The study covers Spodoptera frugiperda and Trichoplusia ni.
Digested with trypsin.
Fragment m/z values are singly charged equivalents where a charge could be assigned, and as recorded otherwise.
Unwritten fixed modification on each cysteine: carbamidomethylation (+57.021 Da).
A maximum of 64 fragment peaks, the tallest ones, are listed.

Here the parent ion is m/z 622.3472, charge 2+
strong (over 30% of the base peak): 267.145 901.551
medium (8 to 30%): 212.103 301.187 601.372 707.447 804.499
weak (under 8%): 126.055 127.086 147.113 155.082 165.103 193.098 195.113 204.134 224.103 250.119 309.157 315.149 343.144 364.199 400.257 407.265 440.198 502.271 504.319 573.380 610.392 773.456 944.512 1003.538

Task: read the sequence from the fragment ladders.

Charge 2+ and m/z 622.3472 put the neutral mass of the precursor at 1242.680 Da.

y series (read from the C-terminus; start 19.018, water plus a proton):
y1 147.113: +128.095 = K
y2 204.134: +57.021 = G
y3 301.187: +97.053 = P
y4 400.257: +99.070 = V
y6 610.392: +210.135 = a gap (could be L/I + P, in either order)
y7 707.447: +97.055 = P
y8 804.499: +97.052 = P
y9 901.551: +97.052 = P
Between the last y ion and the whole peptide (MH+): 342.14 = unidentified residues

From the N-terminus, the b series, with one proton (1.007) as its origin:
b2 155.082: +154.075 = a gap (could be G + P, in either order)
b3 212.103: +57.021 = G
b4 343.144: +131.041 = M
b5 440.198: +97.054 = P

Result: {154.075}GMPPP{210.135}VPGK, incomplete where a mass is shown.

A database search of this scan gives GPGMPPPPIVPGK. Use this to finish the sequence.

154.075: GP, 154.074 by calculation
210.135: PI, 210.137 by calculation
Calculated mass 1242.679 Da; observed 1242.680 Da.

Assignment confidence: 99%
Fragment matches: a2 = 127.09, y1 = 147.11, b2 = 155.08, internal PP = 195.11, y2 = 204.13, b3 = 212.10, y3 = 301.19, a4 = 315.15, b4 = 343.14, y4 = 400.26, internal PPIV = 407.27, b5 = 440.20, internal PPPIV = 504.32, internal PPPPIV = 601.37, y6 = 610.39, y7 = 707.45, y8 = 804.50, y9 = 901.55